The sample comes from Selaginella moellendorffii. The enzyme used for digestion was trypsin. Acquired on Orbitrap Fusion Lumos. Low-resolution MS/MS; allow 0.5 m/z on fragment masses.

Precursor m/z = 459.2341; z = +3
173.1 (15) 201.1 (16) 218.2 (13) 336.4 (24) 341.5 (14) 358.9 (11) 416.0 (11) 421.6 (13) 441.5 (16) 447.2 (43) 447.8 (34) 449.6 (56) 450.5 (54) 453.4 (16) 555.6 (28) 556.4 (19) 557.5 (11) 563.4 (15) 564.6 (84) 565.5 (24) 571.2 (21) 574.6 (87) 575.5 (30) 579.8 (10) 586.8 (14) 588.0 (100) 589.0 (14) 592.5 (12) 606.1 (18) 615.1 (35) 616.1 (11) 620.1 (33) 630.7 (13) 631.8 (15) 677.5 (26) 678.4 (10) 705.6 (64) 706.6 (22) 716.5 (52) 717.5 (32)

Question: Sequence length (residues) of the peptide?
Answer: Length: 12 residues.

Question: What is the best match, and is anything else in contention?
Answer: FTLHSINSEEAK
Chance of being right: 99%

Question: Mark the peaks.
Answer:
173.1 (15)[unassigned] 201.1 (16)[y2-NH3] 218.2 (13)[y2] 336.4 (24)[unassigned] 341.5 (14)[unassigned] 358.9 (11)[unassigned] 416.0 (11)[unassigned] 421.6 (13)[unassigned] 441.5 (16)[unassigned] 447.2 (43)[unassigned] 447.8 (34)[unassigned] 449.6 (56)[unassigned] 450.5 (54)[unassigned] 453.4 (16)[p-H2O+++] 555.6 (28)[unassigned] 556.4 (19)[unassigned] 557.5 (11)[unassigned] 563.4 (15)[y5] 564.6 (84)[y10++] 565.5 (24)[unassigned] 571.2 (21)[unassigned] 574.6 (87)[unassigned] 575.5 (30)[unassigned] 579.8 (10)[b10++] 586.8 (14)[unassigned] 588.0 (100)[unassigned] 589.0 (14)[unassigned] 592.5 (12)[unassigned] 606.1 (18)[unassigned] 615.1 (35)[y11++ or b11++] 616.1 (11)[unassigned] 620.1 (33)[unassigned] 630.7 (13)[unassigned] 631.8 (15)[unassigned] 677.5 (26)[unassigned] 678.4 (10)[unassigned] 705.6 (64)[unassigned] 706.6 (22)[unassigned] 716.5 (52)[unassigned] 717.5 (32)[unassigned]